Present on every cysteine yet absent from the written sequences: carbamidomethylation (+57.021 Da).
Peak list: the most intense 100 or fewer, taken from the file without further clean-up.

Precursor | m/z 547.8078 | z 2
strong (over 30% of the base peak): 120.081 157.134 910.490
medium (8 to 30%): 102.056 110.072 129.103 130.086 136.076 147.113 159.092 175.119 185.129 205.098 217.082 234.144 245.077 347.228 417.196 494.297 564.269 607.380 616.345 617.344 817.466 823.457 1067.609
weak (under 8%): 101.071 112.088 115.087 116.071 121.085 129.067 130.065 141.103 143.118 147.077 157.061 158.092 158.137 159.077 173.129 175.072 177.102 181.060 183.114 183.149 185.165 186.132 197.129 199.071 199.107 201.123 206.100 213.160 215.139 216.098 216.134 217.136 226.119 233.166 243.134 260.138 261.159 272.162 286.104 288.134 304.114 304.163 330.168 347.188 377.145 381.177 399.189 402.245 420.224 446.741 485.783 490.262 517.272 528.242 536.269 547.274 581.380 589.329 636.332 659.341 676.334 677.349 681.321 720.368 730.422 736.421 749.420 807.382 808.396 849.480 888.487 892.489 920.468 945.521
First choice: ALSSELFLSK (0.99)
Error: -0.8 ppm
Share of listed intensity explained: 64%
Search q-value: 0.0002
Protein's organism: Trypanosoma brucei
Neutral mass: 1093.601 Da
Order not shown by the fragments: A1-L2
Ions assigned:
102.056 → imm E
120.081 → imm F
121.085 → imm F+i
129.103 → y1-H2O
130.086 → y1-NH3
147.077 → SS-CO internal
147.113 → y1
157.061 → SS-H2O internal
157.134 → a2
158.137 → a2+i
173.129 → LS-CO internal
175.072 → SS internal
183.114 → LS-H2O internal
185.129 → b2
186.132 → b2+i
199.071 → SE-H2O internal
201.123 → LS internal
215.139 → EL-CO internal
216.134 → y2-H2O
217.082 → SE internal
233.166 → LF-CO internal
234.144 → y2
243.134 → EL internal
261.159 → LF internal
272.162 → b3
286.104 → SSE-H2O internal
304.114 → SSE internal
330.168 → SEL internal
347.228 → y3
417.196 → LSSE internal
446.741 → y8-H2O²⁺
494.297 → y4
607.380 → y5
736.421 → y6
823.457 → y7
892.489 → y8-H2O
910.490 → y8

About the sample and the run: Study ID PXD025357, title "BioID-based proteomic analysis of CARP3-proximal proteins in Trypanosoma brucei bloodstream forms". The biological material was derived from Trypanosoma brucei. Conditions of this sample: material: cells; time: bloodstream form. Enzyme: trypsin. Data acquired on Q Exactive. The software merged each recognised isotope cluster into one peak at charge 1.